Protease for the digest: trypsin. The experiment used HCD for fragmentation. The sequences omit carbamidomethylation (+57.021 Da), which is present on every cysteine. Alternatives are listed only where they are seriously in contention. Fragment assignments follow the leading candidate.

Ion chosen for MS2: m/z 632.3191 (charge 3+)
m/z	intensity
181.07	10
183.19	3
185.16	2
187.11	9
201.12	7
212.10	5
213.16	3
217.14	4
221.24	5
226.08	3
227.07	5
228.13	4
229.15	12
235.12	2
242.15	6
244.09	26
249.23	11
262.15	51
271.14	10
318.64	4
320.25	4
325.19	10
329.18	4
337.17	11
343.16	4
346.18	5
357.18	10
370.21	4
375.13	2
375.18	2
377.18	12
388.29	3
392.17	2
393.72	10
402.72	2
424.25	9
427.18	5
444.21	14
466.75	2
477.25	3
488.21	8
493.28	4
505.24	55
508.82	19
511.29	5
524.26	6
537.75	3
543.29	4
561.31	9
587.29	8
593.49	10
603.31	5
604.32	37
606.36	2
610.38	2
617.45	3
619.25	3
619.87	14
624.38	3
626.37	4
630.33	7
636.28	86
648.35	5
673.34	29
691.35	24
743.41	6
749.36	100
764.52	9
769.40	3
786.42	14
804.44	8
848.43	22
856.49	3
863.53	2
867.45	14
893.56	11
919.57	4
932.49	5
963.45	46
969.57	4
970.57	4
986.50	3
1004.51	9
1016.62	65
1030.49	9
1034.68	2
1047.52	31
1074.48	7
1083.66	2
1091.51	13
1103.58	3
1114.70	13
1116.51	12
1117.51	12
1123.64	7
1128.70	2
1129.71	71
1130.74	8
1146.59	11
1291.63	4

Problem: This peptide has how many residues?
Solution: The peptide is 16 residues long.

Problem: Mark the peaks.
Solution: 262.15 = y2 +SR; 377.18 = y3 +D; 505.24 = y4 +Q; 636.28 = y5 +M; 318.64 = y5(2+); 749.36 = y6 +L; 375.18 = y6(2+); 848.43 = y7 +V; 963.45 = y8 +D; 1091.51 = y9 +Q; 1291.63 = y11 +SL; 181.07 = b1 +[+43.0058]-H; 392.17 = b3 +PN; 604.32 = b5 +IV; 691.35 = b6 +S; 346.18 = b6(2+); 804.44 = b7 +L; 402.72 = b7(2+); 932.49 = b8 +Q; 466.75 = b8(2+); 1047.52 = b9 +D; 524.26 = b9(2+); 1146.59 = b10 +V; 488.21 = y4-NH3; 619.25 = y5-NH3; 1074.48 = y9-NH3; 537.75 = y9-NH3(2+); 375.13 = b3-NH3; 587.29 = b5-NH3; 673.34 = b6-H2O; 337.17 = b6-H2O(2+); 786.42 = b7-H2O; 393.72 = b7-H2O(2+); 1030.49 = b9-NH3; 185.16 = internal IV-CO; 187.11 = internal VS; 201.12 = internal SL; 212.10 = internal PN; 213.16 = internal IV; 228.13 = internal NI; 242.15 = internal LQ; 244.09 = internal QD; 325.19 = internal PNI; 329.18 = internal SLQ; 343.16 = internal QDV; 357.18 = internal LQD; 424.25 = internal PNIV; 444.21 = internal SLQD; 511.29 = internal PNIVS

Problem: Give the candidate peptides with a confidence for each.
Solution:
1) [+43.0058]-HPNIVSLQDVLMQDSR (prob. 99%)

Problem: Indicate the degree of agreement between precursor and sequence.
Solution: Error -0.6 ppm vs. calculated m/z 632.3195.